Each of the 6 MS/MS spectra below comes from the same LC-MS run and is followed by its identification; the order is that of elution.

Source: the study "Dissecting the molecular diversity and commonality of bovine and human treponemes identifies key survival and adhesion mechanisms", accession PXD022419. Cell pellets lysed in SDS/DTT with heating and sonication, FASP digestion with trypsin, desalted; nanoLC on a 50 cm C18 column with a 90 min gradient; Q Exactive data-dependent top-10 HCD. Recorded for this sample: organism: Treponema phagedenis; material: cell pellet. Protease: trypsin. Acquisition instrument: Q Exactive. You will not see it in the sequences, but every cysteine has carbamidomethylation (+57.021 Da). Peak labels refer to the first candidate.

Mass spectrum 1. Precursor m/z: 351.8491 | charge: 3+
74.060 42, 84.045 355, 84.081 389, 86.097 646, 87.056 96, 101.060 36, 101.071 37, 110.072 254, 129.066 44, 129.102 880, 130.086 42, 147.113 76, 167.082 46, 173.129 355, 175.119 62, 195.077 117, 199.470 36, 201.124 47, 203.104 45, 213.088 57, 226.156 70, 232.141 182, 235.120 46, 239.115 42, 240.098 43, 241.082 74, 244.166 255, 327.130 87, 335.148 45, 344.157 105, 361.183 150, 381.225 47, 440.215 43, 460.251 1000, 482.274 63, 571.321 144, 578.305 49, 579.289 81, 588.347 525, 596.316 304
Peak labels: y1 = 147.113, y1^2 = 74.060, y2 = 244.166, y3 = 381.225, y4 = 482.274, y5 = 596.316, y1-H2O = 129.102, y1-NH3 = 130.086, y2-H2O = 226.156, y5-H2O = 578.305, y5-NH3 = 579.289, b2-H2O = 240.098, b2-NH3 = 241.082, b3-H2O = 327.130, b4-H2O = 440.215, a1 = 101.071, imm(E-H2O) = 84.045, imm(K-NH3) = 84.081, imm(L/I) = 86.097, imm(N) = 87.056, imm(H) = 110.072
Candidate peptides:
1. QESINTHPK (prob. 0.99)
Mods: none | Calculated mass: 1052.5251 Da | Matched intensity: 56% | Source protein: Selenium-dependent molybdenum hydroxylase 1 (xdh, A0A0B7GUE1) | Residues: 424-432 | Precursor neutral mass: 1052.525 Da | Order not shown by the fragments: Q1-I4

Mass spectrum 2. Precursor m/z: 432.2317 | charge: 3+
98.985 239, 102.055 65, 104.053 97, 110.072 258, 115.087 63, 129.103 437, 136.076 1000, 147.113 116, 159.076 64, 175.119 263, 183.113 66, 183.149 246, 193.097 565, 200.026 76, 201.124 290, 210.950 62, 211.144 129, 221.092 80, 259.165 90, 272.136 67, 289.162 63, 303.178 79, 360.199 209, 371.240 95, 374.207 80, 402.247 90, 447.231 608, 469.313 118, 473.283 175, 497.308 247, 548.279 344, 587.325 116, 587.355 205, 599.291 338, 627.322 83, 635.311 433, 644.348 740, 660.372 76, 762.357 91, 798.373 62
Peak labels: y1 = 175.119, y2 = 289.162, y3 = 360.199, y4 = 447.231, y5 = 548.279, y6 = 635.311, y7 = 798.373, b2 = 159.076, b5 = 497.308, b6 = 660.372, b7^2 = 374.207, y2-NH3 = 272.136, a5 = 469.313, internal-PI-CO = 183.149, internal-PI = 211.144, imm(Y) = 136.076
Candidate peptides:
1. TGKPIYSTSANR (prob. 0.99)
Mods: none | Calculated mass: 1293.6677 Da | Matched intensity: 47% | Source protein: L-threonylcarbamoyladenylate synthase (FUT82_10820, A0A0B7GQ16) | Residues: 116-127 | Precursor neutral mass: 1293.673 Da | Order not shown by the fragments: T1-G2, K3-I5
Probable second peptide in the scan: GYGNAVQR (2+), giving b2 = 221.092, y2 = 303.178, y3 = 402.247, y4 = 473.283, y5 = 587.325, y6 = 644.348

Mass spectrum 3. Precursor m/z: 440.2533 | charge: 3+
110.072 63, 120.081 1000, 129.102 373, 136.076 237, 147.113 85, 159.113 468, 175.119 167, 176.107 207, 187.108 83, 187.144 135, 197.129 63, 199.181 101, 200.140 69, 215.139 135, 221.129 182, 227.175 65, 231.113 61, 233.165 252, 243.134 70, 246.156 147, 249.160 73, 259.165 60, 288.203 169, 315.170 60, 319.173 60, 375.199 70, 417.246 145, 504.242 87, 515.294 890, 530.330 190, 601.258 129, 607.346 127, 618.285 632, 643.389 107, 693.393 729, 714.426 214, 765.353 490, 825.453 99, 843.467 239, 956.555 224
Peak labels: y1 = 175.119, y3 = 319.173, y5 = 515.294, y6 = 643.389, y7 = 714.426, y8 = 843.467, y9 = 956.555, y8-H2O = 825.453, b2-H2O = 231.113, a2 = 221.129, imm(F) = 120.081
Candidate peptides:
1. FTLLEAKPVSGR with an M+1 precursor (prob. 0.90)
Mods: none | Calculated mass: 1316.7452 Da | Matched intensity: 37% | Precursor neutral mass: 1317.738 Da (M+1 peak) | Order not shown by the fragments: F1-L3, P8-V9, S10-G11

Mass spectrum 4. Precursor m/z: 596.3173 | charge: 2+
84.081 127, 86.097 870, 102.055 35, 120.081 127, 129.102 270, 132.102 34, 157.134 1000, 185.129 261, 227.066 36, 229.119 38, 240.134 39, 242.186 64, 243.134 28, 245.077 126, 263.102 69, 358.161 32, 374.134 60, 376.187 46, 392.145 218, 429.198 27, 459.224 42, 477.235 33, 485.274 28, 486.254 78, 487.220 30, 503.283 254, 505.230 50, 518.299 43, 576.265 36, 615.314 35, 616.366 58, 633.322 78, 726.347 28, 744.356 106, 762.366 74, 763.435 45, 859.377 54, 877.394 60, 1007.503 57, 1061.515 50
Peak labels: y1 = 132.102, y4 = 503.283, y5 = 616.366, y6 = 763.435, y8 = 1007.503, b2 = 185.129, b4 = 429.198, b5 = 576.265, y2-NH3 = 229.119, y3-NH3 = 358.161, y4-H2O = 485.274, y4-NH3 = 486.254, a2 = 157.134, internal-ED-H2O = 227.066, internal-LK = 242.186, internal-IE = 243.134, internal-ED = 245.077, internal-DF = 263.102, internal-EDF-H2O = 374.134, internal-DFL = 376.187, internal-EDF = 392.145, internal-IEDF = 505.230, internal-FLKE = 518.299, imm(K-NH3) = 84.081, imm(L/I) = 86.097, imm(E) = 102.055, imm(F) = 120.081
Candidate peptides:
1. AIEDFLKENL (prob. 0.99)
Mods: none | Calculated mass: 1190.6183 Da | Matched intensity: 81% | Precursor neutral mass: 1190.620 Da | Order not shown by the fragments: A1-I2, E3-D4, K7-N9

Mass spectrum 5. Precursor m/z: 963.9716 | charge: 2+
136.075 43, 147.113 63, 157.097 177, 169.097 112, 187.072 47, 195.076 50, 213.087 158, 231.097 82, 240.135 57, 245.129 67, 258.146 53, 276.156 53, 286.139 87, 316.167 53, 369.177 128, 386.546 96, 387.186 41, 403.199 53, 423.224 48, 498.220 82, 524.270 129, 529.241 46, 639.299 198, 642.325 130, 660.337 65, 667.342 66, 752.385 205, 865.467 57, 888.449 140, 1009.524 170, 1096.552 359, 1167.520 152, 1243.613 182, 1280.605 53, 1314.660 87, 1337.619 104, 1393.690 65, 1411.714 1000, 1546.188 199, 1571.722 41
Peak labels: y1 = 147.113, y2 = 276.156, y3 = 423.224, y4 = 524.270, y5 = 639.299, y6 = 752.385, y7 = 865.467, y9 = 1009.524, y10 = 1096.552, y11 = 1243.613, y12 = 1314.660, y13 = 1411.714, b2 = 157.097, b3 = 286.139, b4 = 387.186, y13-H2O = 1393.690, b4-H2O = 369.177, b5-H2O = 498.220, a3 = 258.146, internal-PA = 169.097, internal-ET-H2O = 213.087, internal-ET = 231.097, internal-PAF = 316.167, internal-PAFS = 403.199
Candidate peptides:
1. GVETEPAFSGSIIDTFEK (prob. 0.99)
Mods: none | Calculated mass: 1925.9258 Da | Matched intensity: 73% | Precursor neutral mass: 1925.929 Da | Order not shown by the fragments: G1-V2, G10-S11

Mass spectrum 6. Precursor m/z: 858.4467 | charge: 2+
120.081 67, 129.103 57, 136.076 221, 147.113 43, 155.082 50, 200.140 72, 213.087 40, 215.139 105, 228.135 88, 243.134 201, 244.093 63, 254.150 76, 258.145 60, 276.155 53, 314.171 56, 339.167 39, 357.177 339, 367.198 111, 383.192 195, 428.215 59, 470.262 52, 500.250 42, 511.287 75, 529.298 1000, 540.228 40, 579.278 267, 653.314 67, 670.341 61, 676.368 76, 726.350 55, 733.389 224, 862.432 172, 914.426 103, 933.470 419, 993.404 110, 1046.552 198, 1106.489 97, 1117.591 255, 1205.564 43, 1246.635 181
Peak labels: y1 = 147.113, y2 = 276.155, y5 = 529.298, y6 = 676.368, y7 = 733.389, y8 = 862.432, y9 = 933.470, y10 = 1046.552, y11 = 1117.591, y12 = 1246.635, b2 = 243.134, b3 = 357.177, b4 = 470.262, b6 = 670.341, y1-H2O = 129.103, y2-H2O = 258.145, y5-H2O = 511.287, b3-H2O = 339.167, b6-NH3 = 653.314, a2 = 215.139, internal-PG = 155.082, internal-NL-CO = 200.140, internal-NL = 228.135, internal-EN = 244.093, internal-PGV = 254.150, internal-LEA = 314.171, internal-PGVE = 383.192, internal-NLEA = 428.215, imm(F) = 120.081
Candidate peptides:
1. LENLEAIAEGFPGVEK (prob. 0.99)
Mods: none | Calculated mass: 1714.8778 Da | Matched intensity: 80% | Source protein: Ribonuclease Y (rny, A0A0B7GVG2) | Residues: 436-451 | Precursor neutral mass: 1714.879 Da | Order not shown by the fragments: L1-E2, P12-V14
Probable second peptide in the scan: GHTYFSEGNLYYDISTFPDYGK (3+), giving y3 = 367.198, y5 = 579.278, y6 = 726.350, y8 = 914.426, b9 = 993.404, b10 = 1106.489